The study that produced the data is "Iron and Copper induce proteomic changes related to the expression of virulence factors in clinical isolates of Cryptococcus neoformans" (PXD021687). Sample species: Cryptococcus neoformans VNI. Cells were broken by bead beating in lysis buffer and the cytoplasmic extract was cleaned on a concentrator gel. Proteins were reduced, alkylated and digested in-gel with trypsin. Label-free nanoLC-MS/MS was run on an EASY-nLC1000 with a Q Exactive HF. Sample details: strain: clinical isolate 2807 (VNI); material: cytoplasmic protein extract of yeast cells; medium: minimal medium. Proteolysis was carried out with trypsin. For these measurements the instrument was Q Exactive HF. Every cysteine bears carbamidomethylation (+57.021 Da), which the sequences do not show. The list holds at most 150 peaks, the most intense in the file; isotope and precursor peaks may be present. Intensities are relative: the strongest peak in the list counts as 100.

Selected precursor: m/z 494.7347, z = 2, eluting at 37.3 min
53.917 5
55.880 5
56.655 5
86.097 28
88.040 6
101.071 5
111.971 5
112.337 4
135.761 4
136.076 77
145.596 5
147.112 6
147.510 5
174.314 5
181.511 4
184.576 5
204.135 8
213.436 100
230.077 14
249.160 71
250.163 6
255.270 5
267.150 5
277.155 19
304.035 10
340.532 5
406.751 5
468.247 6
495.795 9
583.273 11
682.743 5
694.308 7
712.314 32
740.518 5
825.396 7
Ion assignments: 147.112 -> y1 +K, 204.135 -> y2 +G, 468.247 -> y4 +TY, 583.273 -> y5 +D, 712.314 -> y6 +E, 825.396 -> y7 +L, 277.155 -> b2 +YL, 694.308 -> y6-H2O, 249.160 -> a2, 86.097 -> Imm-L/I, 88.040 -> Imm-D, 136.076 -> Imm-Y, 250.163 -> a2 isotope
Peptide call: YLEDTYGK [99%]
Formula: C45H65N9O16
Cleavages seen: 6 of 7
Protein: Pod-specific dehydrogenase SAC25 (CNAG_05095, J9VRL8)
Location: 254-261
Organism: Cryptococcus neoformans
Stretches of unproven order: T5-Y6